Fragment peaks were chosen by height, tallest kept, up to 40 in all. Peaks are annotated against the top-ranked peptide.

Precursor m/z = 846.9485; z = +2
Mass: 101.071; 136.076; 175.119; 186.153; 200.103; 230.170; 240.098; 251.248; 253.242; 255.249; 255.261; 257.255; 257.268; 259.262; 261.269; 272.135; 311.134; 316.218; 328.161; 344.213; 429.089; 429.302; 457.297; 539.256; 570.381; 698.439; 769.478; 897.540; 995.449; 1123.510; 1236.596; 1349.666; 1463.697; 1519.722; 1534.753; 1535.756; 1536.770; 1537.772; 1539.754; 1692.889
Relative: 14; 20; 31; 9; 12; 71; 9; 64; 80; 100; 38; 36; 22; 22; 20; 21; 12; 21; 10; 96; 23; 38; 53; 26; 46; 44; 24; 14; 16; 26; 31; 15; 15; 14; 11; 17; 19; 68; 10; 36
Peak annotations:
175.119,y1 +R
539.256,y4 +SYN
995.449,y8
1123.510,y9 +Q
1236.596,y10 +I
344.213,b1 +(+229.16)-N
457.297,b2 +I
570.381,b3 +I
698.439,b4 +Q
769.478,b5 +A
897.540,b6 +Q
272.135,y2-NH3
316.218,a1
429.302,a2
1692.889,precursor
200.103,int. QA
328.161,int. QAQ
101.071,Q immonium
136.076,Y immonium
230.170,whole tag
Matches:
1. (+229.16)-NIIQAQQESYNR (confident)
Elemental formula: C69[13C]4H118N21[15N]O24; Calculated monoisotopic mass: 1691.8794 Da; Share of listed intensity explained: 52%; Protein match: Small RNA binding exonuclease protection factor La (A0A3Q2EHP2); Protein positions: 316-327; Precursor neutral mass: 1691.882 Da; Residues whose order the peaks leave open: Q7-E8, S9-N11

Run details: The sample material stems from Cyprinodon variegatus. Experimental condition: run type: fraction series; material: liver; sex: male; TMT mix: 5 ethinyl estradiol 100 ng/L pools and 5 solvent control (DMSO) pools; time: 7 days exposure. Enzymatic digestion was performed using trypsin. Recorded on LTQ Orbitrap Elite.